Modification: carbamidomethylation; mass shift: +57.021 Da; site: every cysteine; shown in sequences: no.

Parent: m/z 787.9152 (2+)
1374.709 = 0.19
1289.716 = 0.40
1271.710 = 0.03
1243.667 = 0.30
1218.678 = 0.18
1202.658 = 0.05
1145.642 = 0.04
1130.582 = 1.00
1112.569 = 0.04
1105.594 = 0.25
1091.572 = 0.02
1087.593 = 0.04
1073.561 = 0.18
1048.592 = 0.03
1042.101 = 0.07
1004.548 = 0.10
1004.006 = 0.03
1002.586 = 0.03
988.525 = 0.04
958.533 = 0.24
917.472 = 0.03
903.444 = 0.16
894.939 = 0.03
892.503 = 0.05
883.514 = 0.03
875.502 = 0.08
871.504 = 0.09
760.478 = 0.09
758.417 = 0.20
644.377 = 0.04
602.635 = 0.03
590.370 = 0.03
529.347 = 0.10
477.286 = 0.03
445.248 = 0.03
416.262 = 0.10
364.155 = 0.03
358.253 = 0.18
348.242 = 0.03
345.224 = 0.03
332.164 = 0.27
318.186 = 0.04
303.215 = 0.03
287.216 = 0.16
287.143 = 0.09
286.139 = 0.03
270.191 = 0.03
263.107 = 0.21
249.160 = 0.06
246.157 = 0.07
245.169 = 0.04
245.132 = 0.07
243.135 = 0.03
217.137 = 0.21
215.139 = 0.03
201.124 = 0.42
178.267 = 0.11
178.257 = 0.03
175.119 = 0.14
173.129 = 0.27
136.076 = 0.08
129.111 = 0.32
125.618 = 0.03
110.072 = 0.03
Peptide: TVMIGDSINDIAVAR - firm, 99%
Chemical formula: C66H115N19O23S | Calculated mass: 1573.8134 Da | Matched intensity: 54% | Bonds covered: 13 of 14 | Protein match: Phosphoglycolate phosphatase (gph2, Q2K7M5) | Observed mass: 1573.816 Da | Order not fixed by the main ion series: T1-V2
Interpreted peaks: a2 = 173.129, y1 = 175.119, b2 = 201.124, internal-MI-CO = 217.137, internal-MI = 245.132, y2 = 246.157, internal-IGD = 286.139, b3 = 332.164, y3 = 345.224, y4 = 416.262, b4 = 445.248, y5 = 529.347, y6 = 644.377, y7 = 758.417, y8 = 871.504, y9 = 958.533, y10 = 1073.561, y11-H2O = 1112.569, y11 = 1130.582, y12 = 1243.667, y13 = 1374.709

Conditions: This sample is of Rhizobium etli CFN 42 origin. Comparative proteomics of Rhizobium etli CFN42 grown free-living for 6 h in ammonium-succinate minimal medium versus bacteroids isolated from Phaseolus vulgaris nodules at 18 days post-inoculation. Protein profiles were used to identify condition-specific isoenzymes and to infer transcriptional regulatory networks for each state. Proteins were digested with trypsin. Instrument: LTQ (fragmentation by HCD).